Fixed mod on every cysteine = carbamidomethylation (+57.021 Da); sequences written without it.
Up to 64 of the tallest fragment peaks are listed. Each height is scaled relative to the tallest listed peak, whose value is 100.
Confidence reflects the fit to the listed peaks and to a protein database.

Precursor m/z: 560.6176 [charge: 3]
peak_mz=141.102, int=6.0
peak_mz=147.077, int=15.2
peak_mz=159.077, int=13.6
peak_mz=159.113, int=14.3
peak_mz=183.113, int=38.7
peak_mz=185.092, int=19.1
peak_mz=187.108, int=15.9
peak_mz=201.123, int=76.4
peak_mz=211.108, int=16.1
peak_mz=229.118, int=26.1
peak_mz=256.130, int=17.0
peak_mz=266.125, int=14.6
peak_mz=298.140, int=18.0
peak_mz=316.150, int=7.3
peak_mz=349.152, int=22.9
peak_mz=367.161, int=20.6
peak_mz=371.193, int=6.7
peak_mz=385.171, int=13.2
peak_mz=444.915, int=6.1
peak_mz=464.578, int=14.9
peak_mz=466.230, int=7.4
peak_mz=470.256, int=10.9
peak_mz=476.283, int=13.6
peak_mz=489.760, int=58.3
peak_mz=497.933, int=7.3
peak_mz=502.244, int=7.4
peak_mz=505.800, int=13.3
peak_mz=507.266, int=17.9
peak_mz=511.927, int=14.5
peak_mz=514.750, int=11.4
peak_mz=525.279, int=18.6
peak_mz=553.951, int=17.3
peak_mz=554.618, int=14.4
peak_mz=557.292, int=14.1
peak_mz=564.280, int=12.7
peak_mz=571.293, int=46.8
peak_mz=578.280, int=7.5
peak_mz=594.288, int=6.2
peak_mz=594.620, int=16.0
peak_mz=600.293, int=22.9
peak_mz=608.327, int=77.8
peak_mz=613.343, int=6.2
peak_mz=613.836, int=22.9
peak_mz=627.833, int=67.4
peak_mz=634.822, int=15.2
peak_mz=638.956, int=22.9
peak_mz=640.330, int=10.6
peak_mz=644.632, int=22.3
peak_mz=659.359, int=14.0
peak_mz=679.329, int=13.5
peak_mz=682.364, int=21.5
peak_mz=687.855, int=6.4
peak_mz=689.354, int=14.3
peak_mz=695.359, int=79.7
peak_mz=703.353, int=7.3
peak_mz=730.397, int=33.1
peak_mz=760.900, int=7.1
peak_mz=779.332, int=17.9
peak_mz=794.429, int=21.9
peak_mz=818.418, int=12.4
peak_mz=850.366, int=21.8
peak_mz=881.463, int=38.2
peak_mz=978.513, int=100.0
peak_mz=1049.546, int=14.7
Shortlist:
- EVSSVEAPSVSPARHQ	0.99
Theoretical neutral mass: 1678.8275 Da
Mass error: +2.1 ppm
Bond coverage: 9 of 15
Protein: Low-density lipoprotein receptor-related protein 12 (Lrp12, Q8BUJ9)
Position in protein: 709-724
Organism: Mus musculus
Neutral mass: 1678.831 Da
Stretches of unproven order: E1-V2, S4-E6, P12-H15
Assigned peaks: 147.08 = y1, 159.11 = internal-VS-CO, 185.09 = internal-PS, 187.11 = internal-VS, 201.12 = a2, 211.11 = b2-H2O, 229.12 = b2, 256.13 = internal-APS, 266.13 = y2-H2O, 298.14 = b3-H2O, 316.15 = b3, 371.19 = internal-PSVS, 385.17 = b4-H2O, 489.76 = y9++, 525.28 = y10++, 554.62 = prec-H2O+++, 608.33 = y5, 695.36 = y6, 794.43 = y7, 881.46 = y8, 978.51 = y9, 1049.55 = y10

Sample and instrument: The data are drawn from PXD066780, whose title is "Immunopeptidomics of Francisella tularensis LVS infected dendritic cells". The study identifies MHC class II peptides from Francisella tularensis presented by mouse bone marrow-derived dendritic cells infected with the LVS strain or its dsbA deletion mutant, with lipopolysaccharide-stimulated uninfected cells as controls. It also compares the proteomes of in vitro cultured LVS and LVS dsbA mutant bacteria by label-free quantitation. Sample preparation did not include digestion with a protease. Recorded on Q Exactive.